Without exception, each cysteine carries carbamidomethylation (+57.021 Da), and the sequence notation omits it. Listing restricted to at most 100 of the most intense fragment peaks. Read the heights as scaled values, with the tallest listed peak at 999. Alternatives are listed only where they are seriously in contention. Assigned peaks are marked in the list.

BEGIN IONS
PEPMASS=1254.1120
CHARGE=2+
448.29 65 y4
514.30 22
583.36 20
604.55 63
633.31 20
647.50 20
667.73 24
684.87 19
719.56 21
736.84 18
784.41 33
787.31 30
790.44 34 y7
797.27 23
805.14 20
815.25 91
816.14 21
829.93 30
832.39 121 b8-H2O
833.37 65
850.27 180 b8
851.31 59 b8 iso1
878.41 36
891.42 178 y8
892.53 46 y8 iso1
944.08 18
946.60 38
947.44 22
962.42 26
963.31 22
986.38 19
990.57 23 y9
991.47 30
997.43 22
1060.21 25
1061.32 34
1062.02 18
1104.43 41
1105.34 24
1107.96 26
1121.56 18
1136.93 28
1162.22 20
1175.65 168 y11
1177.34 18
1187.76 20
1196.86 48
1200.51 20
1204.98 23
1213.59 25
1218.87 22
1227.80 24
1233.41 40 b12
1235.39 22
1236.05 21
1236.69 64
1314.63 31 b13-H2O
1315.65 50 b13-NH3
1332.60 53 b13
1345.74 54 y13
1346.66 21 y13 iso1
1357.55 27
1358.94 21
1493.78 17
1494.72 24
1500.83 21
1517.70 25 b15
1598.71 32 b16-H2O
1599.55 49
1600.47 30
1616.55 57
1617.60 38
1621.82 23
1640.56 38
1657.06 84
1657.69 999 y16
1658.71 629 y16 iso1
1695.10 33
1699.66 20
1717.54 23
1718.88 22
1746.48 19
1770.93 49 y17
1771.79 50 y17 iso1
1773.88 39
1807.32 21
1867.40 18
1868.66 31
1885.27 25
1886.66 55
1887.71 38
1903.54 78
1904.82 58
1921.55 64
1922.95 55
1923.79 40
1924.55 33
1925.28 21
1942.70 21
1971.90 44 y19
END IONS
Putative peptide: DGESFSNIPTNAVNAVTWGVFPGK
P(correct): 99%
Molecular formula: C113H167N29O36 | Mass error: -1.4 ppm | Cleavages seen: 10 of 23 | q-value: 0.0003 | Source protein: Probable methylenetetrahydrofolate reductase (NADH) (Os03g0815200, Q75HE6) | Residues: 500-523 | Species: Oryza sativa | Neutral mass: 2506.209 Da | Residues the ladder does not order: D1-F5, S6-N7, P9-N11, N14-A15, W18-V20, F21-K24

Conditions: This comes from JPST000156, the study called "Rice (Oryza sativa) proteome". Origin (species): Oryza sativa. Recorded for this sample: material: undifferentiated cultured cells; extract: tryptic digest. Enzyme: trypsin. Spectra were acquired on LTQ Orbitrap. Fragment m/z values are accurate only to about 0.5.